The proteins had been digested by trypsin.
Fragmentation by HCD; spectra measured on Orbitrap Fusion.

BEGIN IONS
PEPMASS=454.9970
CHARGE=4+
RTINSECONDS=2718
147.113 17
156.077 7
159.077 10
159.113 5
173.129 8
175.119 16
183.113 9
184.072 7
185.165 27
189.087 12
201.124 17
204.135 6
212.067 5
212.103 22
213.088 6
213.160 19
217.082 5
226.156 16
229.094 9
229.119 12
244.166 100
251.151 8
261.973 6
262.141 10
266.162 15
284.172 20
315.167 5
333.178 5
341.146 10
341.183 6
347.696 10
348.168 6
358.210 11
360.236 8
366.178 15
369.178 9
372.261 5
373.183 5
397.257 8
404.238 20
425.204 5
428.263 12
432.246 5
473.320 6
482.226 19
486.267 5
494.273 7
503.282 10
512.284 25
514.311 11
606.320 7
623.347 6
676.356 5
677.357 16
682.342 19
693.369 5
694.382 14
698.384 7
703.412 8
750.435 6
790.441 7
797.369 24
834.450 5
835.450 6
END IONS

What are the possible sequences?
{"NNIHKVEVANSVDLHK": "almost certain, 99%"}

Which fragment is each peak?
y1: 147.113
b2-NH3: 212.067
b2: 229.094
y2-H2O: 266.162
y2: 284.172
y6-NH3++: 341.183
y3: 397.257
y4-H2O: 494.273
b9++: 503.282
y4: 512.284
y6: 698.384
b7: 835.450

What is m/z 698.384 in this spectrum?
It is y6 at m/z 698.384: the last 6 residues (SVDLHK), charge 1+.

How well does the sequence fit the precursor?
The computed m/z is 454.9971; the error is therefore -0.1 ppm.